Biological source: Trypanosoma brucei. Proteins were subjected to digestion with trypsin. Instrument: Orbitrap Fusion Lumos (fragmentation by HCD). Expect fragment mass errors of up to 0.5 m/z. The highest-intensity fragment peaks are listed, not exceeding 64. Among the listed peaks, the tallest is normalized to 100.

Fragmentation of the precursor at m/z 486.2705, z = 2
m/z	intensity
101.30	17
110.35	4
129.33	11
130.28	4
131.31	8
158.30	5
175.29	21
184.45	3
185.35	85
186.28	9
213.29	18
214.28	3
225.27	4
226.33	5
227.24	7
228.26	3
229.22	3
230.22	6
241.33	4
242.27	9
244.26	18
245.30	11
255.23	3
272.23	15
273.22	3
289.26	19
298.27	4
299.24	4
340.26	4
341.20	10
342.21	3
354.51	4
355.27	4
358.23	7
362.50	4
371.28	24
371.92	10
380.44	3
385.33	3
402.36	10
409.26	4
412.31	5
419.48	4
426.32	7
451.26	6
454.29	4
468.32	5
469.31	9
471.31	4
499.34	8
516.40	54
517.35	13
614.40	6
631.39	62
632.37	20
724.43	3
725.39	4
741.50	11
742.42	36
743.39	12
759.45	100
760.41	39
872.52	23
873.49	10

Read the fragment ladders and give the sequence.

With a charge of 2+, the precursor at m/z 486.2705 amounts to 970.526 Da as a neutral molecule.

y ions read from the C-terminal end; the starting point is water plus a proton (19.018):
y1 175.29: +156.27 = R
y2 289.26: +113.97 = N
y3 402.36: +113.10 = L/I
y4 516.40: +114.04 = N
y5 631.39: +114.99 = D
y6 759.45: +128.06 = K/Q
y7 872.52: +113.07 = L/I
Subtracting the last y ion from MH+: 99.01 = V

b series, N-terminal residue first, counted from a proton (1.007):
b2 213.29: +212.28 = a gap that may be D + P, or L/I + V (this step gives no order)
b3 341.20: +127.91 = K/Q

The sequence assigned to this spectrum is VLQDNINR, and its computed mass is 970.520 Da. Telling L from I or K from Q takes more than these masses.

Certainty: almost certain
Peak identities:
175.29  y1
185.35  a2
213.29  b2
272.23  y2-NH3
289.26  y2
341.20  b3
371.28  y6-H2O 2+
385.33  y3-NH3
402.36  y3
499.34  y4-NH3
516.40  y4
517.35  y4 isotope
614.40  y5-NH3
631.39  y5
632.37  y5 isotope
741.50  y6-H2O
742.42  y6-NH3
743.39  y6-NH3 isotope
759.45  y6
760.41  y6 isotope
872.52  y7
873.49  y7 isotope